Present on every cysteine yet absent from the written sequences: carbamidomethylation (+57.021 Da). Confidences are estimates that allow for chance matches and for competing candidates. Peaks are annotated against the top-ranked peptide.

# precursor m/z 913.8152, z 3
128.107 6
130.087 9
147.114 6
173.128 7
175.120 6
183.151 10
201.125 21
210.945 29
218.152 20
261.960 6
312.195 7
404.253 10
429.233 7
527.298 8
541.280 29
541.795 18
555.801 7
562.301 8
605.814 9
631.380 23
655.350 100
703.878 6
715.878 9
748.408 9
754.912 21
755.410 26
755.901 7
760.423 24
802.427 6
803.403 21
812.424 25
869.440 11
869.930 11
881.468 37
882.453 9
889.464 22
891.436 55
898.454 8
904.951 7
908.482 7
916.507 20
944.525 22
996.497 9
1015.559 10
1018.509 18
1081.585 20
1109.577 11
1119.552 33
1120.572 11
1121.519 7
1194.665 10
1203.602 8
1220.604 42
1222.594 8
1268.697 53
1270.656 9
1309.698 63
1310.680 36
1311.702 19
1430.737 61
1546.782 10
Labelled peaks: 147.114: y1 | 218.152: y2 | 404.253: y4 | 631.380: y7 | 760.423: y8 | 889.464: y9 | 1018.509: y10 | 1119.552: y11 | 1220.604: y12 | 1430.737: y14 | 715.878: y14^2+ | 898.454: y17^2+ | 201.125: b2 | 429.233: b4 | 748.408: b6 | 944.525: b8 | 1081.585: b9 | 1194.665: b10 | 1309.698: b11 | 655.350: b11^2+ | 703.878: b12^2+ | 130.087: y1-NH3 | 802.427: b14-NH3^2+ | 1203.602: b22-NH3^2+ | 173.128: a2 | 312.195: internal PLT | 562.301: internal PVHLD
Shortlist:
1) VTLDYRPVHLDPLTTEEEGGISVAK	0.99
Mods: none
Chemical formula: C121H195N31O41
Monoisotopic mass: 2738.4127 Da
Share of listed intensity explained: 51%
Protein match: Succinate dehydrogenase flavoprotein subunit (sdhA, Q57AZ4)
Precursor neutral mass: 2738.424 Da
Order not shown by the fragments: V1-T2, L3-D4, Y5-R6, P7-V8, G19-I21, S22-V23

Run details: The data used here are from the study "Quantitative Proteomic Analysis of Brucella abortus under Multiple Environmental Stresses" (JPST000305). Organism(s): Brucella abortus. Recorded for this sample: strain: 104-M; material: cells. The proteins had been digested by trypsin. The data come from Q Exactive.